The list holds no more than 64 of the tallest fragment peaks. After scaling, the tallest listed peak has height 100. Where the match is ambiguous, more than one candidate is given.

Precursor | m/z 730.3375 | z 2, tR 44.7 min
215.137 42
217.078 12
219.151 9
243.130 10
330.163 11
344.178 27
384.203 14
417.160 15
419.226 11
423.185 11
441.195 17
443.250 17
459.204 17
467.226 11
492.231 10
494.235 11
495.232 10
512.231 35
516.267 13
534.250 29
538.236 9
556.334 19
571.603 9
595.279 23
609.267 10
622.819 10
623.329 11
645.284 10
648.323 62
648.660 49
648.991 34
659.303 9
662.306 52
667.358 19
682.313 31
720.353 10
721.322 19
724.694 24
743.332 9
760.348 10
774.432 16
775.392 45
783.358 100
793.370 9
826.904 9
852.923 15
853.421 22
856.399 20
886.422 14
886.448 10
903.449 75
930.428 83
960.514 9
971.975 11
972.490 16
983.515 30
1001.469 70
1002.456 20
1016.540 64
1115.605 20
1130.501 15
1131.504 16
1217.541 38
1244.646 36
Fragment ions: 494.235 -> y4; 595.279 -> y5 +T; 682.313 -> y6 +S; 783.358 -> y7 +T; 930.428 -> y8 +F; 1001.469 -> y9 +A; 1130.501 -> y10 +E; 1217.541 -> y11 +S; 609.267 -> y11^2; 243.130 -> b2 +EI; 330.163 -> b3 +S; 459.204 -> b4 +E; 492.231 -> y9-H2O^2; 441.195 -> b4-H2O; 512.231 -> b5-H2O; 659.303 -> b6-H2O; 760.348 -> b7-H2O; 215.137 -> a2; 721.322 -> precursor-H2O^2; 1131.504 -> y10 13C
Top hit: EISEAFTSTGFDR
Est. probability: 99%
Modifications: none
Elemental formula: C63H94N16O24
Monoisotopic mass: 1458.6627 Da
Precursor mass error: -1.5 ppm
Species: Homo sapiens
Neutral mass: 1458.660 Da
Apparently also in the isolation window: TIEVLQLQDQGSK, charge 2, m/z 729.89; its peaks: 344.178 -> b3; 443.250 -> b4; 534.250 -> y5; 556.334 -> b5; 662.306 -> y6; 775.392 -> y7; 903.449 -> y8; 1115.605 -> y10; 1244.646 -> y11

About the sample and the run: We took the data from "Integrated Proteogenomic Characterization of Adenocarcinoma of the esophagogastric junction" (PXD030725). Source species: Homo sapiens. Conditions of this sample: material: esophagogastric junction tissue. Enzyme used for proteolysis: trypsin. Which instrument? autoflex.